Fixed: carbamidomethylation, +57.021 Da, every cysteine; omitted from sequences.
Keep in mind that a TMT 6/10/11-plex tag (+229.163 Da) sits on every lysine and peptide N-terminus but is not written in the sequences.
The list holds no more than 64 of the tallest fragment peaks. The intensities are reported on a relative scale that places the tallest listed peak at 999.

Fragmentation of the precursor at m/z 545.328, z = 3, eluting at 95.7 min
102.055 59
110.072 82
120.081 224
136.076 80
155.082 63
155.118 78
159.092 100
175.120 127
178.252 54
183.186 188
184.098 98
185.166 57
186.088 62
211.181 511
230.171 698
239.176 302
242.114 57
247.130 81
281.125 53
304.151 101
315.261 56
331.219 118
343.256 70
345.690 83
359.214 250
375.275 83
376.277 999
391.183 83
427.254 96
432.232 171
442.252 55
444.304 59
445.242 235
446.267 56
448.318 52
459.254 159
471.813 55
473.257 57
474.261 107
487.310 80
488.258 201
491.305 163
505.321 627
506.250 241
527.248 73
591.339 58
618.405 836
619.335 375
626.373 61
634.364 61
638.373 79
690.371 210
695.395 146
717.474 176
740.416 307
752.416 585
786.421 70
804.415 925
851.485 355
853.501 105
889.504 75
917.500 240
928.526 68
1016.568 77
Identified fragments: {"376.277": "y1", "804.415": "b5", "618.405": "y3", "230.171": "tag ion", "505.321": "y2", "619.335": "b3", "740.416": "b5-CH4SO", "359.214": "b1", "506.250": "b2", "917.500": "b6", "690.371": "b4", "717.474": "y4", "331.219": "a1", "853.501": "b6-CH4SO", "487.310": "y2-H2O", "1016.568": "b7", "889.504": "a6", "186.088": "int AN", "626.373": "b4-CH4SO", "102.055": "Imm-E", "591.339": "a3", "442.252": "b2-CH4SO"}
Proposed peptide: EM[Oxidation]LANLVIEK
Match confidence: 99%
Close rivals: none close
Mods: oxidation on M2
Formula: C67[13C]8H130N14[15N]2O21S
Calculated mass: 1632.9526 Da
Bonds covered: 9 of 9
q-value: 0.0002
Protein: Uncharacterized protein (Dhaf_3797, B8FRQ3)
Residues: 45-54
Stretches of unproven order: none

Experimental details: The material is from Desulfitobacterium hafniense DCB-2. Recorded for this sample: strain: DCB-2; material: cells; extract: OFF-Gel peptide fraction; fraction: 02. The sample was digested using trypsin. MS/MS on Orbitrap Fusion Lumos, fragmentation by HCD.